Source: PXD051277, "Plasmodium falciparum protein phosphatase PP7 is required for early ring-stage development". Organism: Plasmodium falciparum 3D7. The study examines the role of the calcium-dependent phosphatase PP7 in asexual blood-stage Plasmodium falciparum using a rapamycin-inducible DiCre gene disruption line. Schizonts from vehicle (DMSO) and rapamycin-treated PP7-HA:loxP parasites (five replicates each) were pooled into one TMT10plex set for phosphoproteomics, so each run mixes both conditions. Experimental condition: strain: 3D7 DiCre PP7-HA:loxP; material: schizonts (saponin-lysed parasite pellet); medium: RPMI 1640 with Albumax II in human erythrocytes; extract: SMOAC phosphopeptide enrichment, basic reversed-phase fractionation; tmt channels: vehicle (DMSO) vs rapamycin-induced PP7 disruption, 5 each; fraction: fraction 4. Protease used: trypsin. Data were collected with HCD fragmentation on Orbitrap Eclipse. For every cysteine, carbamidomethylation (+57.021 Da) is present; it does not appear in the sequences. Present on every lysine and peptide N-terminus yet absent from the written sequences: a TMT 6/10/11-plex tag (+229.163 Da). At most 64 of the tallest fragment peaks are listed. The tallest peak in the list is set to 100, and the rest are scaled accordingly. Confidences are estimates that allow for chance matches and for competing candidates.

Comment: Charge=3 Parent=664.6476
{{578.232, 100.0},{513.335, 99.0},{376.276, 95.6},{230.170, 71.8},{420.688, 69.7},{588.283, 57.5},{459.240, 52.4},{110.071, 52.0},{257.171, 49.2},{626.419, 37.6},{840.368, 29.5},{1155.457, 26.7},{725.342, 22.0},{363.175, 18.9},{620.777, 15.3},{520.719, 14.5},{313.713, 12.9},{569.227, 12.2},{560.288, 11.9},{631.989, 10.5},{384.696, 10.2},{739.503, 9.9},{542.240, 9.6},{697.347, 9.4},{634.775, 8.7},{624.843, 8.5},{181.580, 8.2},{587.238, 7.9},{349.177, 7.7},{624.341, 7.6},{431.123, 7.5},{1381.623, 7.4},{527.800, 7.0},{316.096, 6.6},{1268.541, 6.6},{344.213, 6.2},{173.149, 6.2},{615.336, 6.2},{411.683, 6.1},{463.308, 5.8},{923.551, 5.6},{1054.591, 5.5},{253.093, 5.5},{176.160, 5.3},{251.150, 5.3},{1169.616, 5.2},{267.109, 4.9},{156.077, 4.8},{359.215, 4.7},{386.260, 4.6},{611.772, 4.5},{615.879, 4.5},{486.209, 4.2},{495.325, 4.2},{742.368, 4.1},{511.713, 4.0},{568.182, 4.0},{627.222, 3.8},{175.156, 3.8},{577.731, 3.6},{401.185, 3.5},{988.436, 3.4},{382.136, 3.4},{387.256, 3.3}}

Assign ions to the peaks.
376.276 is y1 +K, 513.335 is y2 +H, 257.171 is y2^2, 626.419 is y3 +L, 313.713 is y3^2, 739.503 is y4 +I, 344.213 is b1 +N, 459.240 is b2 +D, 588.283 is b3 +E, 725.342 is b4 +H, 363.175 is b4^2, 840.368 is b5 +D, 420.688 is b5^2, 486.209 is b6^2 +M, 627.222 is b8^2 +S[Phospho]D, 495.325 is y2-18, 923.551 is y6-98, 1054.591 is y7-98, 527.800 is y7-98^2, 1169.616 is y8-98, 411.683 is b5-18^2, 520.719 is b7-98^2, 1155.457 is b8-98, 578.232 is b8-98^2, 1268.541 is b9-98, 634.775 is b9-98^2, 1381.623 is b10-98, 560.288 is a3, 697.347 is a4, 631.989 is precursor-98^3, 251.150 is int. LH, 253.093 is int. HD, 267.109 is int. EH, 382.136 is int. DEH, 110.071 is imm H, 230.170 is intact tag

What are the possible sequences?
NDEHDMS[Phospho]DILHK, probability 99%

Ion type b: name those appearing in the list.
b1, b2, b3, b4, b5, b6 and b8.

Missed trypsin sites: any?
The peptide contains none.